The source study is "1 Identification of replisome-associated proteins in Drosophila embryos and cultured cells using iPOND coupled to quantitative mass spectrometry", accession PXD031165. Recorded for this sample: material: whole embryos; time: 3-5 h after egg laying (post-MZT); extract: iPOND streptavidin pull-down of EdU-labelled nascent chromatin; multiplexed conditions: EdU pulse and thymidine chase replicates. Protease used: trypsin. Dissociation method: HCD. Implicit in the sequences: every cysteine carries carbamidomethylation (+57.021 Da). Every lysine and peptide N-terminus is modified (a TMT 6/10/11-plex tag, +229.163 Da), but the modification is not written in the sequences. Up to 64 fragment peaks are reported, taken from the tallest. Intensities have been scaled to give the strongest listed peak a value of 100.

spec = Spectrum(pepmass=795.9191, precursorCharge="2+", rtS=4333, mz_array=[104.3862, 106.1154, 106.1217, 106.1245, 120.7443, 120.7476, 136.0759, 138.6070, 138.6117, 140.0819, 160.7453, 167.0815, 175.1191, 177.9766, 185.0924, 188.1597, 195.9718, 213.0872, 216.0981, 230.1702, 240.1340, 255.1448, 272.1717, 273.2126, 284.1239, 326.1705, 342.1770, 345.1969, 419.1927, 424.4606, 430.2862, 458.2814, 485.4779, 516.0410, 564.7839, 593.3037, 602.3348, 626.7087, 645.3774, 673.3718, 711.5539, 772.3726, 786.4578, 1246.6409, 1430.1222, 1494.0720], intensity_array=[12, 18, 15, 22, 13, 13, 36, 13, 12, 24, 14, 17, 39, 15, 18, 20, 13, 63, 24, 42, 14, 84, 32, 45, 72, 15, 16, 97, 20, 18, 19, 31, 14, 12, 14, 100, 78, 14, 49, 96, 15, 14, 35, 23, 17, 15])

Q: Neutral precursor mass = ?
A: 1589.824 Da = 2 × (m/z − 1.00728).

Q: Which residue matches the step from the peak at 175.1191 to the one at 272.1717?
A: Peak-to-peak difference 97.0526; matches proline (P), residue mass 97.0528.

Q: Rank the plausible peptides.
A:
- DLSGALPDAYSPR, 0.99

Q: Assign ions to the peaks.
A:
y1	175.12
y2	272.17
y5	593.30
y12	1246.64
b1	345.20
b2	458.28
b4	602.33
b5	673.37
b6	786.46
y2-NH3	255.14
y3-NH3	342.18
a2	430.29
a5	645.38
int SP-H2O	167.08
int SP	185.09
int PD	213.09
int SGA	216.10
int PDA	284.12
int LPD	326.17
int AYSP	419.19
imm(Y)	136.08
tag ion	230.17

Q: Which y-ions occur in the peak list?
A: y1, y2, y5 and y12.

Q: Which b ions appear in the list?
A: b1, b2, b4, b5 and b6.